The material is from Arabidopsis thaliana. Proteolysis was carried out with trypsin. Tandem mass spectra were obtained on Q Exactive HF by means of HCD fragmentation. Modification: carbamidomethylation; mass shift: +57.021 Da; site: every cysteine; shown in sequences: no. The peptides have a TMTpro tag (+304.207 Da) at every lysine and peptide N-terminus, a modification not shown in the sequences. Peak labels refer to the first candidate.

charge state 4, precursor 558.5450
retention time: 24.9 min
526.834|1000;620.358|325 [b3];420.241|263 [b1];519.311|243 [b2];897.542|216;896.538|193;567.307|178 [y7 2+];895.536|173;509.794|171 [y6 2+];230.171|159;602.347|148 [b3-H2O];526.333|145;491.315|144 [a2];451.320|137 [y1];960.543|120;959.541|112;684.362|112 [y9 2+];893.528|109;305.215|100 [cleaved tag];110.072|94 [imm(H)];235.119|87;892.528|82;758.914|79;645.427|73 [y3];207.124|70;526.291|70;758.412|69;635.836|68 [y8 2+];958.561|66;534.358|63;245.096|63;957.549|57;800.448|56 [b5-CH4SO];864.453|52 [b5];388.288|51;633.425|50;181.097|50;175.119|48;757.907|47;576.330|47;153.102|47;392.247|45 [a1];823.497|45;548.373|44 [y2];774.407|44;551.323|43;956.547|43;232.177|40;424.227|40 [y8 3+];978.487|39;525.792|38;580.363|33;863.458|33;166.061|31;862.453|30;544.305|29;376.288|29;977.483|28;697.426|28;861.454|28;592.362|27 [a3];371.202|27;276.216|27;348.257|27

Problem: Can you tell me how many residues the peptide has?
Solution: It contains 14 residues.

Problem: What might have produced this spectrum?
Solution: {"DVTPM[Oxidation]PHN[Deamidated]GCRPPK": "99%"}

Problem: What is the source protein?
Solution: Small ribosomal subunit protein uS11c (rps11, P56802), residues 121 to 134.

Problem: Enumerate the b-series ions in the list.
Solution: b1, b2, b3 and b5.

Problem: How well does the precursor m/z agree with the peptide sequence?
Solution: Compared with the calculated m/z (558.5444), the error amounts to +1.1 ppm.